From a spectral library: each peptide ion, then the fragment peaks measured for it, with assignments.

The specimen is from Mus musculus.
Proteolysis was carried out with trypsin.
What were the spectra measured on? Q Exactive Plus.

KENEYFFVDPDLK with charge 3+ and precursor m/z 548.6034
1000.452 = 17
980.520 = 22
958.429 = 43 <b7>
929.426 = 10
910.463 = 38
892.469 = 19
867.472 = 37
833.440 = 90 <y7>
811.357 = 134 <b6>
794.343 = 23
793.353 = 11 <b6-18>
783.364 = 32 <a6>
781.424 = 43
779.416 = 22
766.350 = 27
732.857 = 18
686.372 = 138 <y6>
680.383 = 11
668.378 = 36
667.339 = 22
666.839 = 10
664.293 = 166 <b5>
648.294 = 17
647.272 = 44 <b5-17>
646.289 = 23 <b5-18>
642.354 = 10
636.295 = 33 <a5>
629.250 = 15
587.302 = 118 <y5>
586.314 = 17
573.343 = 10
540.265 = 10
501.229 = 89 <b4>
494.297 = 38
484.207 = 22 <b4-17>
483.222 = 23 <b4-18>
472.276 = 481 <y4>
454.266 = 19 <y4-18>
441.200 = 25 <int(DPDL)>
407.156 = 39 <int(NEY)>
405.215 = 28
375.224 = 35 <y3>
372.189 = 18 <b3>
362.171 = 23 <int(FVD)>
347.230 = 24
344.182 = 11
328.113 = 70 <int(DPD)>
326.170 = 57 <int(PDL)>
288.135 = 20
267.150 = 34
260.197 = 221 <y2>
258.146 = 26 <b2>
247.144 = 36 <int(FV)>
244.093 = 32 <int(EN)>
242.187 = 29 <y2-18>
240.134 = 18 <b2-18>
234.145 = 30
233.164 = 42
231.149 = 10
229.117 = 54 <int(DL)>
219.148 = 60 <int(FV-28)>
217.137 = 25
215.103 = 18 <int(VD)>
213.086 = 134 <int(DP)>
211.144 = 29
201.123 = 111 <int(DL-28)>
187.108 = 21 <int(VD-28)>
187.071 = 43
185.093 = 11 <int(DP-28)>
183.149 = 39
175.119 = 24
169.134 = 30
169.097 = 21
159.091 = 17
159.076 = 98
147.113 = 83 <y1>
141.065 = 11
136.075 = 226 <immonium Y>
130.086 = 39 <y1-17>
129.102 = 91 <y1-18>
120.081 = 1000 <immonium F>
Estimated probability: 99%

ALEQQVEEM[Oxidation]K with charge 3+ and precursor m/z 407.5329
717.424 = 344
699.416 = 63
659.280 = 58
651.298 = 94 <y5>
646.387 = 457
632.349 = 52
588.310 = 87
587.303 = 76 <y5-64>
574.795 = 42
570.290 = 86 <b5>
566.281 = 206
564.245 = 85
553.243 = 55
552.230 = 285 <y4>
548.246 = 93
545.337 = 120
535.297 = 79
534.220 = 197 <y4-18>
533.284 = 45
518.275 = 45
510.763 = 541
488.233 = 185 <y4-64>
473.282 = 174
470.224 = 260
459.257 = 105
451.229 = 71
448.276 = 136
446.271 = 234
442.228 = 93 <b4>
423.188 = 130 <y3>
421.256 = 61
405.178 = 227 <y3-18>
398.739 = 82
372.709 = 76
368.156 = 58
360.197 = 73
356.676 = 55
351.130 = 65
350.212 = 54
347.228 = 127
341.181 = 147
332.208 = 42
314.170 = 74 <b3>
304.160 = 61
298.678 = 68
294.181 = 412
294.147 = 243 <y2>
276.169 = 63
274.187 = 45
270.144 = 95
261.159 = 170
258.107 = 112
257.124 = 67
251.113 = 64
250.123 = 48
249.123 = 72
243.134 = 51
241.082 = 43
240.097 = 275
239.089 = 84
235.616 = 55
234.145 = 117
233.164 = 499
232.140 = 42
230.150 = 134 <y2-64>
223.108 = 130
221.128 = 107
215.138 = 62
212.102 = 60 <y3^2+>
209.139 = 74
201.123 = 64
200.102 = 118
195.075 = 70
187.144 = 51
185.128 = 287 <b2>
183.112 = 120
183.077 = 128
176.107 = 61
175.119 = 255
169.097 = 219
166.050 = 65
158.091 = 69
157.133 = 579 <a2>
147.113 = 1000 <y1>
147.076 = 57
146.092 = 49
141.102 = 276
136.076 = 106
133.086 = 50
130.086 = 286 <y1-17>
129.102 = 518 <y1-18>
129.065 = 177
120.081 = 714
112.087 = 50
110.071 = 133
102.055 = 201 <immonium E>
101.071 = 152 <immonium Q>
89.071 = 214
86.097 = 802 <immonium L/I>
85.040 = 48
Estimated probability: 99%

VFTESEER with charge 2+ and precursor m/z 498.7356
897.394 = 150 <y7>
879.390 = 68 <y7-18>
760.306 = 72
750.324 = 698 <y6>
732.315 = 41 <y6-18>
706.298 = 50
649.274 = 147 <y5>
631.265 = 20 <y5-18>
588.331 = 24
575.309 = 21
555.350 = 65
524.261 = 44
520.236 = 253 <y4>
492.273 = 26
490.291 = 84
489.775 = 42
483.601 = 27
483.267 = 72
481.274 = 24
466.199 = 108
464.597 = 43
464.255 = 45
456.318 = 61
446.269 = 78
440.195 = 123 <y7-18^2+>
414.176 = 23
413.724 = 50
403.239 = 63
400.222 = 20
396.167 = 25
382.208 = 24
368.232 = 24
366.662 = 21 <y6-18^2+>
363.200 = 24
361.239 = 65
351.098 = 23
345.212 = 21
333.188 = 21
304.160 = 162 <y2>
297.122 = 22
272.172 = 113
269.125 = 57
266.161 = 21
261.157 = 21
255.145 = 266
249.123 = 71 <int(FT)>
247.144 = 137 <b2>
246.181 = 26
244.165 = 187
244.129 = 407
241.080 = 23
240.133 = 25
239.115 = 25
235.144 = 48
229.118 = 26
226.155 = 22
226.118 = 26
221.128 = 20 <int(FT-28)>
219.149 = 622 <a2>
212.140 = 28
211.144 = 68
204.134 = 52
203.103 = 39
201.123 = 26
199.180 = 19
199.107 = 25
197.128 = 20
187.107 = 69
186.088 = 20
183.149 = 47
175.119 = 307 <y1>
173.128 = 25
171.148 = 110
171.112 = 54
169.097 = 23
158.092 = 53 <y1-17>
156.076 = 47
147.112 = 249
147.076 = 26
143.118 = 72
136.075 = 212
133.043 = 20
130.086 = 159
129.102 = 577
129.066 = 46
120.081 = 865 <immonium F>
115.087 = 22
113.071 = 19
112.087 = 54 <immonium R-17>
110.071 = 220
104.053 = 24
102.055 = 77 <immonium E>
101.071 = 148
88.040 = 21
86.097 = 310
84.081 = 365
84.045 = 197 <immonium E-18>
74.061 = 121 <immonium T>
72.081 = 1000 <immonium V>
70.066 = 326
Estimated probability: 99%

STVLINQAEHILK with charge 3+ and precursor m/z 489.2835
1183.745 = 38
1146.669 = 41
1119.538 = 56
1065.598 = 161 <y9>
1060.013 = 42
1048.557 = 42
952.518 = 365 <y8>
935.495 = 38 <y8-17>
864.417 = 819
821.455 = 49 <y7-17>
820.470 = 48 <y7-18>
806.411 = 150
767.363 = 594
733.367 = 60
710.418 = 321 <y6>
693.330 = 214
639.379 = 74 <y5>
634.307 = 69
604.301 = 629
583.358 = 361
562.213 = 135
537.241 = 47
533.265 = 79
510.336 = 120 <y4>
476.760 = 147 <y8^2+>
472.518 = 39
470.275 = 340
459.249 = 62
447.187 = 34
442.280 = 67
432.713 = 744
423.225 = 32
418.992 = 66
418.240 = 209
415.719 = 131
406.369 = 34
341.216 = 58
332.159 = 65
324.189 = 64
323.206 = 209
314.203 = 42
303.213 = 894
297.123 = 35
296.196 = 67
288.156 = 42 <b3>
283.116 = 44
270.143 = 294 <b3-18>
261.159 = 39
261.123 = 162
260.195 = 74 <y2>
255.121 = 40
254.149 = 32
247.144 = 286
243.108 = 59
242.149 = 184
233.163 = 251
233.128 = 279
228.133 = 82
227.174 = 131
225.123 = 65
224.139 = 212
219.148 = 227
214.154 = 270
213.160 = 277
209.077 = 72
204.135 = 34
201.123 = 65
199.180 = 418
197.129 = 296
196.143 = 166
189.086 = 335 <b2>
185.164 = 342
183.148 = 48
183.100 = 40
179.106 = 50
175.118 = 333
173.128 = 81
171.100 = 43
171.076 = 174 <b2-18>
169.134 = 44
169.085 = 165
161.091 = 323 <a2>
147.112 = 221 <y1>
143.118 = 55
143.082 = 312
139.075 = 46
136.075 = 206
132.076 = 81
130.086 = 223 <y1-17>
129.102 = 353 <y1-18>
129.065 = 70
123.080 = 66
121.102 = 46
120.081 = 1000
116.071 = 498
112.087 = 33
111.081 = 50
110.071 = 241 <immonium H>
109.065 = 64
101.071 = 157 <immonium Q>
Estimated probability: 99%